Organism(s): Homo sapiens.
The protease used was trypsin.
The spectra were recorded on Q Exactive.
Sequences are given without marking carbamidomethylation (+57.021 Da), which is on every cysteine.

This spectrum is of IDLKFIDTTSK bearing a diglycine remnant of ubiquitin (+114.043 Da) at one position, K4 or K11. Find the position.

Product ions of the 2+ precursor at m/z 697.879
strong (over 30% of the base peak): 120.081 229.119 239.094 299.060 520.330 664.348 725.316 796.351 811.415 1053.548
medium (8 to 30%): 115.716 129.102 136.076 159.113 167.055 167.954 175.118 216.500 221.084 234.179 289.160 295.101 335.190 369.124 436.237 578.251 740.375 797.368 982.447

The site is K4, and the peptide is written IDLK(+114.04)FIDTTSK. y(4) at 436.237, y(6) at 664.348 and y(7) at 811.415: consistent with K4, not with K11.

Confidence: near certain
Assignments:
* 335.19 = y(3)
* 436.24 = y(4)
* 664.35 = y(6)
* 811.42 = y(7)
* 1053.55 = y(8)
* 229.12 = b(2)
* 129.10 = y(1)-H2O
* 120.08 = imm F